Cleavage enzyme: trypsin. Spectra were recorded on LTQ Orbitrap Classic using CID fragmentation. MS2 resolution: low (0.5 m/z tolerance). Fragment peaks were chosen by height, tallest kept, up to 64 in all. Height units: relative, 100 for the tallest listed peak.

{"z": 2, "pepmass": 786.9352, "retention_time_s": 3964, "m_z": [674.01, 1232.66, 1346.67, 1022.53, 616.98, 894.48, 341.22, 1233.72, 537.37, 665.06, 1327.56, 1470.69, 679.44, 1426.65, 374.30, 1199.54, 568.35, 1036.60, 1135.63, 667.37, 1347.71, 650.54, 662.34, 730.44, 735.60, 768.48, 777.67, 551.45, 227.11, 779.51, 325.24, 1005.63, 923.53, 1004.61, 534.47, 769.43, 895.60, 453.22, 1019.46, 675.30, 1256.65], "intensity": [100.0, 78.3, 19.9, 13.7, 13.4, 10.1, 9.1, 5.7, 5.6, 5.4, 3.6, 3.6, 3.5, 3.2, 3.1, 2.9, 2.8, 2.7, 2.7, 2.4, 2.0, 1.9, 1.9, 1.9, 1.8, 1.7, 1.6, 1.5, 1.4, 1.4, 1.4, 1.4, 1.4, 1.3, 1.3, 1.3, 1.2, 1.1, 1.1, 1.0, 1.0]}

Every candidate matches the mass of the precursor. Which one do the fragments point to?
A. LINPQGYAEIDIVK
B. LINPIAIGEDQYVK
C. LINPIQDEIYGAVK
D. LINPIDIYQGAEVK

C, peptide LINPIQDEIYGAVK. Matches (b and y ions) = 11 for A, 16 for B, 23 for C and 14 for D.

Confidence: confident
Peak labels: 374.30 y4 | 537.37 y5 | 894.48 y8 | 1022.53 y9 | 1135.63 y10 | 568.35 y10(2+) | 1232.66 y11 | 616.98 y11(2+) | 1346.67 y12 | 674.01 y12(2+) | 341.22 b3 | 679.44 b6 | 923.53 b8 | 1036.60 b9 | 1199.54 b10 | 1256.65 b11 | 1327.56 b12 | 1426.65 b13 | 665.06 y12-18(2+) | 895.60 y8 isotope | 1233.72 y11 isotope | 1347.71 y12 isotope